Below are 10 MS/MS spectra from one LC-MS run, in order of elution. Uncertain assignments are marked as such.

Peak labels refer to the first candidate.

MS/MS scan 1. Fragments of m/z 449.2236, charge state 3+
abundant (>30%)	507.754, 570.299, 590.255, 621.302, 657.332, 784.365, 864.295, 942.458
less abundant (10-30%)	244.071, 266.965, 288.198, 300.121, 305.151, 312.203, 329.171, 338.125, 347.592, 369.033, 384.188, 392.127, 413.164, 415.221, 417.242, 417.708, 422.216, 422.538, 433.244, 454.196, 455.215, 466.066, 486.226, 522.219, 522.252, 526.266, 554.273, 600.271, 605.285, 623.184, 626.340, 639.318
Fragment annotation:
- 433.24: y5
- 570.30: y6 +H
- 657.33: y7 +S
- 329.17: y7++
- 942.46: y10 +DAV
- 590.26: b6
- 600.27: b13++
- 639.32: y7-H2O
Proposed sequence: KM(ox)GADAVSHGATGK [probable]
Elemental formula: C54H92N18O20S
Species: Caulobacter vibrioides

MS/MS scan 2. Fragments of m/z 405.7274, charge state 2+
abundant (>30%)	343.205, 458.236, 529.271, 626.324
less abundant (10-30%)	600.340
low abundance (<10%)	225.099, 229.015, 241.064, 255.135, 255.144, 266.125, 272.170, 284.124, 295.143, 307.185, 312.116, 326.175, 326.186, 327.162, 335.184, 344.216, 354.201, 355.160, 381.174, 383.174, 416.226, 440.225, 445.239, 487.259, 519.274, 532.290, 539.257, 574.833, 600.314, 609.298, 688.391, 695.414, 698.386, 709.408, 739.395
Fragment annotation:
- 272.17: y2 +PR
- 343.21: y3 +A
- 458.24: y4 +D
- 529.27: y5 +A
- 626.32: y6 +P
- 255.14: y2-NH3
- 326.19: y3-NH3
- 440.23: y4-H2O
- 609.30: y6-NH3
- 284.12: internal-PAD
- 355.16: internal-PADA
Proposed sequence: ALPADAPR [probable]
Elemental formula: C35H59N11O11

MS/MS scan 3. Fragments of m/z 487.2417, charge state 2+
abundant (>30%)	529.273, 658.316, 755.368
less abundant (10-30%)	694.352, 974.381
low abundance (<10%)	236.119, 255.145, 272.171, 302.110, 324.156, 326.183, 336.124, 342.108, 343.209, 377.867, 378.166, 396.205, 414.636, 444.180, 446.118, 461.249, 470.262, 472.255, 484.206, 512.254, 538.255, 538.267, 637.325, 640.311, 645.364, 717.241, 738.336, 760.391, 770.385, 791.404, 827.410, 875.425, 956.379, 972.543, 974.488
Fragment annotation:
- 272.17: y2 +PR
- 343.21: y3 +A
- 472.26: y4 +E
- 529.27: y5 +G
- 658.32: y6 +E
- 755.37: y7 +P
- 255.15: y2-NH3
- 326.18: y3-NH3
- 640.31: y6-H2O
- 738.34: y7-NH3
- 484.21: internal-PEGEA
Proposed sequence: FAPEGEAPR [confident]
Elemental formula: C43H64N12O14
Species: Caulobacter vibrioides

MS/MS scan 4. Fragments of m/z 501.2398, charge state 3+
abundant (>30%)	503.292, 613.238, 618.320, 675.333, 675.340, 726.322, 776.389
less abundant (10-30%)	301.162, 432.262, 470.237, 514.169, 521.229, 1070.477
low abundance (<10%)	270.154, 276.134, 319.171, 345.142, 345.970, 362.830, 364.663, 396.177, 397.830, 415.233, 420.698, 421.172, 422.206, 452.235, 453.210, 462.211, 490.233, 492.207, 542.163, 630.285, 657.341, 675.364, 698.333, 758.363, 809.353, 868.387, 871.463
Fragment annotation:
- 319.17: y3 +GSR
- 503.29: y5 +AL
- 618.32: y6 +D
- 675.34: y7 +G
- 776.39: y8 +T
- 453.21: b4
- 613.24: b5 +C(cam)
- 726.32: b6 +L
- 301.16: y3-H2O
- 415.23: y4-NH3
- 871.46: y9-H2O
- 809.35: b7-H2O
- 345.14: internal-TGDA
- 514.17: internal-HSEC(cam)
Proposed sequence: VHSEC(cam)LTGDALGSR [confident]
Elemental formula: C60H100N20O23S
Species: Caulobacter vibrioides

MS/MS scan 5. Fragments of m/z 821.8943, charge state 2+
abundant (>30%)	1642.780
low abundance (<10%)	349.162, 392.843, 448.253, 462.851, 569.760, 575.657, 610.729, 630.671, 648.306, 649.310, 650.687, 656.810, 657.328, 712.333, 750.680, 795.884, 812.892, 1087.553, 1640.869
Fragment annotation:
- 656.81: y11++
- 648.31: y11-NH3++
- 712.33: y12-NH3++
- 812.89: p-H2O++
- 1642.78: p
Proposed sequence: TTQPAEYFEASSRR [possible]

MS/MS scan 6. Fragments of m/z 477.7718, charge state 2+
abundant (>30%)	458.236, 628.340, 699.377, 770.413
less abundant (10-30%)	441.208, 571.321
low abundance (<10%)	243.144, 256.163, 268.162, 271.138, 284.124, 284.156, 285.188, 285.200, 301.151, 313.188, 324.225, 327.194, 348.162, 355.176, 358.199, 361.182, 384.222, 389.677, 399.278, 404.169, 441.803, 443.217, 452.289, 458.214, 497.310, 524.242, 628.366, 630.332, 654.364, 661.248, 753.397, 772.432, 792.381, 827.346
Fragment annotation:
- 361.18: y3 +GER
- 458.24: y4 +P
- 571.32: y5 +I
- 628.34: y6 +G
- 699.38: y7 +A
- 770.41: y8 +A
- 256.16: b3 +ALA
- 384.22: b5 +AG
- 497.31: b6 +I
- 441.21: y4-NH3
- 753.40: y8-NH3
- 284.12: internal-PGE
- 313.19: internal-LAAG
Proposed sequence: ALAAGIPGER [confident]
Elemental formula: C41H71N13O13
Species: Caulobacter vibrioides

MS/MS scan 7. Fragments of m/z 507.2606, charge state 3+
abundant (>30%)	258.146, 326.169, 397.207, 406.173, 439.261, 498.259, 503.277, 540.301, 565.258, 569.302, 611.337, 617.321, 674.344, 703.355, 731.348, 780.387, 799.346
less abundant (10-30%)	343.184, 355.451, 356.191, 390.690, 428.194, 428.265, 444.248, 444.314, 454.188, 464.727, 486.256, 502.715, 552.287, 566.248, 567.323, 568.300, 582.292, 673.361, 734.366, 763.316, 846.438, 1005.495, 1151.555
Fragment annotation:
- 503.28: y4
- 617.32: y5 +N
- 780.39: y6 +Y
- 1151.56: y9 +ELE
- 674.34: y11++ +PV
- 498.26: b5
- 611.34: b6 +L
- 258.15: y2-H2O
- 486.26: y4-NH3
- 1005.50: y8-NH3
- 326.17: internal-PVE
- 406.17: internal-YNQ
- 568.30: internal-PVELE
Proposed sequence: ATPVELEYNQVEK [confident]
Elemental formula: C67H106N16O24
Species: Caulobacter vibrioides

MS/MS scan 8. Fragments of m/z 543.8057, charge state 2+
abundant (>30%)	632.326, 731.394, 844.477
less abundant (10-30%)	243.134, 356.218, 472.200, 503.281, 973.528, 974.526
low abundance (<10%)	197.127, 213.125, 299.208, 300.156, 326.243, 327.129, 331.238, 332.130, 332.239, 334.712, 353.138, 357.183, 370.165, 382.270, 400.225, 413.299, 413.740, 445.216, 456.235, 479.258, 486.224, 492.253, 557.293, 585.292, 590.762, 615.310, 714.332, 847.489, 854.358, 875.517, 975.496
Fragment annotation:
- 331.24: y3 +ALK
- 503.28: y5 +GD
- 632.33: y6 +E
- 731.39: y7 +V
- 844.48: y8 +L
- 973.53: y9 +E
- 243.13: b2 +LE
- 356.22: b3 +L
- 413.74: y8-H2O++
- 300.16: internal-DAL
- 974.53: y9 iso1
Proposed sequence: LELVEGDALK [confident]
Elemental formula: C48H83N11O17
Species: Caulobacter vibrioides

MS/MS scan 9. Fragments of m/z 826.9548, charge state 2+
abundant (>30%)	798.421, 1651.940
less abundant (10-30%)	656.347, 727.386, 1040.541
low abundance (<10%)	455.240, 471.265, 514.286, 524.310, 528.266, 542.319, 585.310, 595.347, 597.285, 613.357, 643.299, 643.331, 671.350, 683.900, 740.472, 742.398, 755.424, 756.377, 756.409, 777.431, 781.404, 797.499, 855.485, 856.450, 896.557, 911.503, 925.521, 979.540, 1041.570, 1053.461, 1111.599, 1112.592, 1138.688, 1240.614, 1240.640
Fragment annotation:
- 471.27: y4
- 585.31: y5 +N
- 656.35: y6 +A
- 727.39: y7 +A
- 798.42: y8 +A
- 911.50: y9 +L
- 1040.54: y10 +E
- 1111.60: y11 +A
- 1240.64: y12 +E
- 671.35: y13++ +T
- 777.43: y15++ +VL
- 542.32: b5
- 613.36: b6 +A
- 742.40: b7 +E
- 855.49: b8 +L
- 781.40: y8-NH3
- 524.31: b5-H2O
- 595.35: b6-H2O
- 979.54: b10-H2O
Proposed sequence: VVLTEAELAAANPAQR [confident]
Elemental formula: C71H121N21O24
Species: Caulobacter vibrioides

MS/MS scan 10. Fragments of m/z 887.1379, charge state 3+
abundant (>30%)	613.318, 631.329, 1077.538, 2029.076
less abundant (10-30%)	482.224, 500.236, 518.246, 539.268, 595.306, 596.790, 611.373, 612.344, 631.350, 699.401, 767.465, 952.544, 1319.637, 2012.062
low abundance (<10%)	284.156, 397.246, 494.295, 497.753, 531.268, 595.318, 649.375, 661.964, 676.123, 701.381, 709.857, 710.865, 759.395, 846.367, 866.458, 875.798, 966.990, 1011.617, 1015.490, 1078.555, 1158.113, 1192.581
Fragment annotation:
- 631.35: y6
- 1077.54: y10
- 539.27: y10++
- 1319.64: y13 +GAN
- 709.86: y14++ +V
- 759.40: y15++ +V
- 866.46: y17++ +LT
- 518.25: b5
- 631.33: b6 +I
- 2029.08: b20
- 482.22: y9-NH3++
- 500.24: b5-H2O
- 613.32: b6-H2O
- 2012.06: b20-NH3
- 611.37: internal-PTVLTV
Proposed sequence: SELSTIPTVLTVVGANPDAYAQAVSR [probable]
Elemental formula: C116H191N31O40
Species: Caulobacter vibrioides

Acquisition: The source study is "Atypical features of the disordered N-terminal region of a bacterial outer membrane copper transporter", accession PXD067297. The sample is from Caulobacter vibrioides NA1000. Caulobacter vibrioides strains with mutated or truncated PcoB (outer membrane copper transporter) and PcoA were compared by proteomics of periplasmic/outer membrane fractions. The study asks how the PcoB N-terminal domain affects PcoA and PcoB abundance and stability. The sample: strain: NA1000; medium: PYE. The enzyme used for digestion was trypsin. For these measurements the instrument was timsTOF Pro.